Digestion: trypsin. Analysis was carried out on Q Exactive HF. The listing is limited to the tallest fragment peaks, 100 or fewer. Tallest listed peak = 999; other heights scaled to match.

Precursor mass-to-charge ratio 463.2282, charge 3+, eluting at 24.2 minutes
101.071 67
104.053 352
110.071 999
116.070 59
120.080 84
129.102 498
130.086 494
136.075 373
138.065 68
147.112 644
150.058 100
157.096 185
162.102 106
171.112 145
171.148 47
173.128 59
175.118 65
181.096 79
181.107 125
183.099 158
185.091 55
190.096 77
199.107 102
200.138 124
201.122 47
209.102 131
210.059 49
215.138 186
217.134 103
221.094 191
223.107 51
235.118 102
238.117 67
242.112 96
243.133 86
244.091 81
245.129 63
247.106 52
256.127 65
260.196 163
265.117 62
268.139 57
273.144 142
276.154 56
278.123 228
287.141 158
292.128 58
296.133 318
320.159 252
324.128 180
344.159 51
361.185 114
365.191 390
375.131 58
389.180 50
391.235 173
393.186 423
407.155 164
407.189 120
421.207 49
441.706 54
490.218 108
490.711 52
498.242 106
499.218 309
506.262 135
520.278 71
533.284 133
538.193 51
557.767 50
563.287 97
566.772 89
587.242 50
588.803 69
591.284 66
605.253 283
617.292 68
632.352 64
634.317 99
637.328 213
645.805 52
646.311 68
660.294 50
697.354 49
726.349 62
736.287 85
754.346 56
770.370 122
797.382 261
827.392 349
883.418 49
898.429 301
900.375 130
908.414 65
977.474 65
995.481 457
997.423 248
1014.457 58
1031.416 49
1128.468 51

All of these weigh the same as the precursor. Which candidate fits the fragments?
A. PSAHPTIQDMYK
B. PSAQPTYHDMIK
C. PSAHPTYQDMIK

The answer is C.

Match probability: 0.99
Fragment ions: 101.071 imm(Q) | 104.053 imm(M) | 110.071 imm(H) | 129.102 y1-H2O | 130.086 y1-NH3 | 136.075 imm(Y) | 147.112 y1 | 157.096 a2 | 171.112 PT-CO internal | 181.096 PT-H2O internal | 181.107 AH-CO internal | 185.091 b2 | 199.107 PT internal | 209.102 AH internal | 217.134 MI-CO internal | 235.118 HP internal | 238.117 b3-H2O | 244.091 QD internal | 245.129 MI internal | 247.106 TY-H2O internal | 256.127 b3 | 260.196 y2 | 265.117 TY internal | 278.123 SAH-H2O internal | 287.141 b6-H2O 2+ | 292.128 YQ internal | 296.133 SAH internal | 365.191 a4 | 375.131 QDM internal | 391.235 y3 | 393.186 b4 | 407.155 YQD internal | 441.706 b8 2+ | 490.218 b9-H2O 2+ | 490.711 b9-NH3 2+ | 498.242 y8 2+ | 499.218 b9 2+ | 506.262 y4 | 538.193 YQDM internal | 557.767 y9-H2O 2+ | 563.287 a6 | 566.772 y9 2+ | 591.284 b6 | 605.253 PTYQD internal | 617.292 y5-NH3 | 634.317 y5 | 645.805 y11 2+ | 646.311 y11 2+ M+1 | 726.349 a7 | 736.287 PTYQDM internal | 754.346 b7 | 797.382 y6 | 898.429 y7 | 977.474 y8-H2O | 995.481 y8 | 997.423 b9 | 1128.468 b10